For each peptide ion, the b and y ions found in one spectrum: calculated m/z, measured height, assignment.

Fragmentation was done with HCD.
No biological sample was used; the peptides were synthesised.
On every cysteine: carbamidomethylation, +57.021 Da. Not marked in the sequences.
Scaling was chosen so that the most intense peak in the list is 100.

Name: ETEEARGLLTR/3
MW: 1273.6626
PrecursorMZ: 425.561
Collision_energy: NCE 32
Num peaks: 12
175.119 36 y1
195.129 1 y3 2+
231.098 6 b2
276.167 19 y2
358.232 18 y6 2+
389.251 31 y3
393.751 100 y7 2+
458.272 85 y8 2+
502.335 4 y4
522.793 92 y9 2+
559.356 22 y5
573.317 23 y10 2+

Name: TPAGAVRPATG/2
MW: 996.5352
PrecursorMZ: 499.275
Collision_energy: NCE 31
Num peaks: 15
177.087 3 y2
199.108 23 b2
270.145 11 b3
327.166 4 b4
345.177 5 y4
398.203 2 b5
411.235 4 b9 2+
448.751 61 y10 2+
501.278 9 y5
600.346 19 y6
653.373 3 b7
671.383 13 y7
728.405 89 y8
799.442 100 y9
896.495 10 y10

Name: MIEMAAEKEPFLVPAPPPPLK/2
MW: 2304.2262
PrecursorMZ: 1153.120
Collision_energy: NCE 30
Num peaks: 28
147.113 1 y1
245.132 8 b2
357.250 7 y3
374.174 19 b3
454.302 31 y4
505.215 6 b4
551.355 31 y5
576.252 8 b5
647.289 10 b6
648.408 100 y6
719.445 1 y7
745.375 2 b13 2+
765.458 1 y14 2+
776.332 10 b7
816.498 35 y8
901.017 1 y17 2+
904.427 4 b8
915.566 10 y9
966.537 2 y18 2+
1033.469 30 b9
1130.522 1 b10
1272.771 36 y12
1390.675 3 b12
1401.814 10 y13
1489.743 7 b13
1529.909 7 y14
1657.833 4 b15
1729.989 3 y16

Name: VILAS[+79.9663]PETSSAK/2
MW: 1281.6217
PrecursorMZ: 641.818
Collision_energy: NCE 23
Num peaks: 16
147.113 3 y1
213.160 55 b2
218.150 2 y2
305.182 2 y3
326.244 22 b3
392.214 5 y4
397.281 7 b4
479.200 3 y9 2+
493.262 4 y5
535.742 100 y10 2+
564.279 2 b5
592.284 19 y11 2+
719.357 26 y7
886.355 27 y8
957.392 52 y9
1070.477 64 y10

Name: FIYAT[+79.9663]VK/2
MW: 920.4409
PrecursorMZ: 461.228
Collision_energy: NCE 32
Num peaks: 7
147.113 36 y1
246.181 42 y2
261.160 35 b2
331.151 4 y5 2+
498.232 9 y4
661.296 100 y5
774.380 16 y6

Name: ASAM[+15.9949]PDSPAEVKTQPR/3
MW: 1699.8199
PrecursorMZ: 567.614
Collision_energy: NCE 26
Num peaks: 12
159.076 1 b2
230.114 3 b3
364.724 1 y6 2+
377.149 10 b4
501.278 2 y4
513.291 2 y9 2+
556.807 8 y10 2+
614.320 2 y11 2+
629.373 2 y5
662.846 100 y12 2+
736.364 7 y13 2+
771.883 3 y14 2+

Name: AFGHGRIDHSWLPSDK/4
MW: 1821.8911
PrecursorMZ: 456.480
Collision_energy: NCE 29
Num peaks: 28
147.113 14 y1
219.113 8 b2
223.616 15 y4 2+
262.140 14 y2
331.167 5 b9 3+
349.172 19 y3
373.198 5 y6 2+
416.714 2 y7 2+
422.204 12 b11 3+
427.717 7 b8 2+
446.225 100 y4
485.243 3 y8 2+
492.249 1 b13 3+
496.246 17 b9 2+
516.595 13 y13 3+
535.602 73 y14 3+
539.763 37 b10 2+
559.309 18 y5
584.625 34 y15 3+
632.802 15 b11 2+
689.344 3 b12 2+
705.860 8 y12 2+
745.388 7 y6
774.389 2 y13 2+
832.420 6 y7
854.427 6 b8
969.479 3 y8
1078.518 2 b10

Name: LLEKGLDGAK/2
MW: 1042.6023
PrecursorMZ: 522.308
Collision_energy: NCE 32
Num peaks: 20
147.113 34 y1
218.150 5 y2
227.175 45 b2
275.171 41 y3
344.703 11 y7 2+
356.218 7 b3
390.198 14 y4
409.224 19 y8 2+
465.766 58 y9 2+
484.313 3 b4
503.282 6 y5
541.334 3 b5
560.304 82 y6
654.419 4 b6
688.399 62 y7
769.445 10 b7
817.441 100 y8
826.467 3 b8
897.504 6 b9
930.525 25 y9

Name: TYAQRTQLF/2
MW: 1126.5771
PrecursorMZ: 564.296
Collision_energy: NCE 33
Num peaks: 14
166.086 18 y1
265.118 21 b2
279.170 9 y2
336.155 3 b3
425.214 2 b7 2+
481.756 2 b8 2+
620.315 6 b5
664.378 8 y5
721.363 4 b6
792.436 18 y6
849.421 26 b7
863.473 100 y7
962.505 7 b8
1026.537 6 y8